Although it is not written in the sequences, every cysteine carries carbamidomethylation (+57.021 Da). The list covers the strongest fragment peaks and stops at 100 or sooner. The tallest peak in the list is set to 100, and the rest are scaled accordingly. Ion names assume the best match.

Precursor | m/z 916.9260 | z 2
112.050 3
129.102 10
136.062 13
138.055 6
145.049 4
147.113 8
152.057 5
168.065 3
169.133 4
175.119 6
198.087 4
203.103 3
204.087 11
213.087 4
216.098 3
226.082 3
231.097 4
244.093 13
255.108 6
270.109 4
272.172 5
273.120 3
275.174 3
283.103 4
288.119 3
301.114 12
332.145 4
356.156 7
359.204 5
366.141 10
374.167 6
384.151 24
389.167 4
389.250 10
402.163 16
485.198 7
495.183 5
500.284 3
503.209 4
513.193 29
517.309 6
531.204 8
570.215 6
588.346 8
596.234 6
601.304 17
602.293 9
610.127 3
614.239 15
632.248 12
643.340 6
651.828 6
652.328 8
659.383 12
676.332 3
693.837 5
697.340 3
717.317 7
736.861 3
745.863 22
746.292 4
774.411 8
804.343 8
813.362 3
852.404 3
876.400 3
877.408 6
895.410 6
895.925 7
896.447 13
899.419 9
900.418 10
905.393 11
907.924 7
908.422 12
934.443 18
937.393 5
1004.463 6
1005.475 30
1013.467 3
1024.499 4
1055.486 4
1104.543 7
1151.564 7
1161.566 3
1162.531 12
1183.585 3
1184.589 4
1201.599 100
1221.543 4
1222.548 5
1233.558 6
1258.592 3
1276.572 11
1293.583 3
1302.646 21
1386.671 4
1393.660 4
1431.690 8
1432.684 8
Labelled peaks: [(147.11, "y1"), (389.25, "y4"), (517.31, "y5"), (588.35, "y6"), (659.38, "y7"), (774.41, "y8"), (934.44, "y9"), (1005.48, "y10"), (1104.54, "y11"), (1201.60, "y12"), (601.30, "y12^2+"), (1302.65, "y13"), (651.83, "y13^2+"), (1431.69, "y14"), (852.40, "y18^2+"), (244.09, "b3"), (301.11, "b4"), (402.16, "b5"), (531.20, "b6"), (632.25, "b7"), (129.10, "y1-H2O"), (500.28, "y5-NH3"), (1183.59, "y12-H2O"), (226.08, "b3-H2O"), (283.10, "b4-H2O"), (384.15, "b5-H2O"), (513.19, "b6-H2O"), (614.24, "b7-H2O"), (216.10, "a3"), (273.12, "a4"), (374.17, "a5"), (503.21, "a6"), (907.92, "precursor-H2O^2+"), (203.10, "internal TE-CO"), (213.09, "internal TE-H2O"), (231.10, "internal TE"), (270.11, "internal GTE-H2O"), (288.12, "internal GTE"), (332.15, "internal TET"), (389.17, "internal GTET"), (652.33, "y13^2+ 13C"), (908.42, "precursor-H2O^2+ 13C"), (1184.59, "y12-H2O 13C"), (1432.68, "y14 13C")]
ID: (ac)-SGGGTETPVACDAAQGGKK, probability 0.99
Modifications: acetylation on the N-terminus
Calculated mass: 1831.8370 Da
Precursor error: +0.2 ppm
Share of listed intensity explained: 59%
Bond coverage: 15 of 18
Taxon: Mus musculus
Neutral mass: 1831.837 Da

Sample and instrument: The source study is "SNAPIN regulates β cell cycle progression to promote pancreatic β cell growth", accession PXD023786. The sample material stems from Mus musculus. The protein sample was treated with trypsin for digestion. Acquisition details: instrument Orbitrap Fusion Lumos, fragmentation HCD.